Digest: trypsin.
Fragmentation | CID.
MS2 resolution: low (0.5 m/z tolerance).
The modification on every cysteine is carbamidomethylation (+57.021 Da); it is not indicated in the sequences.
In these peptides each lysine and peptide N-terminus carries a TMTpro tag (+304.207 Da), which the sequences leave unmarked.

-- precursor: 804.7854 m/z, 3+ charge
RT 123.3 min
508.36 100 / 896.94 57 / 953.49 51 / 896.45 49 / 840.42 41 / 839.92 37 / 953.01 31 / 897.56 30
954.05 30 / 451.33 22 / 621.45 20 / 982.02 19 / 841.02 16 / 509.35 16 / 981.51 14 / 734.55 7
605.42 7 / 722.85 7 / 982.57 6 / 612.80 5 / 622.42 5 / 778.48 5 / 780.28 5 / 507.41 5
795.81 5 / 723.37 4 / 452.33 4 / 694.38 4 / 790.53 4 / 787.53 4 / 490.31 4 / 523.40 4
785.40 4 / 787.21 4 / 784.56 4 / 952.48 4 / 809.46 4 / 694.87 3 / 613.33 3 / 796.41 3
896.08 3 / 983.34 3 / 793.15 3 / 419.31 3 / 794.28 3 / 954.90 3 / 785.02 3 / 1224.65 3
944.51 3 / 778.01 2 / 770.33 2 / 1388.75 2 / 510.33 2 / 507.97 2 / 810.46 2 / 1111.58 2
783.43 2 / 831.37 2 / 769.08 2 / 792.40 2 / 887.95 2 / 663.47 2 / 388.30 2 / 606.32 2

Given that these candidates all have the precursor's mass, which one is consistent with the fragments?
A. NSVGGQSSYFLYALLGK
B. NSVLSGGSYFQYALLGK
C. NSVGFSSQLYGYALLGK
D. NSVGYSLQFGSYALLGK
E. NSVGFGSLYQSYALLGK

Answer: C (NSVGFSSQLYGYALLGK). How many b and y ions match? 8 for A, 8 for B, 12 for C, 9 for D and 9 for E.

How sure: almost certain
Ion assignments: [(451.33, "y1+ +K"), (508.36, "y2+ +G"), (621.45, "y3+ +L"), (734.55, "y4+ +L"), (419.31, "b1+ +N"), (605.42, "b3+ +SV"), (809.46, "b5+ +GF"), (1111.58, "b8+ +SSQ"), (1224.65, "b9+ +L"), (694.38, "b10++ +Y"), (722.85, "b11++ +G"), (840.42, "b13++ +YA"), (896.94, "b14++ +L"), (953.49, "b15++ +L"), (982.02, "b16++ +G"), (490.31, "y2-H2O+"), (787.53, "y5-H2O+"), (792.40, "b5-NH3+"), (452.33, "y1+ isotope"), (509.35, "y2+ isotope"), (606.32, "b3+ isotope"), (622.42, "y3+ isotope"), (810.46, "b5+ isotope")]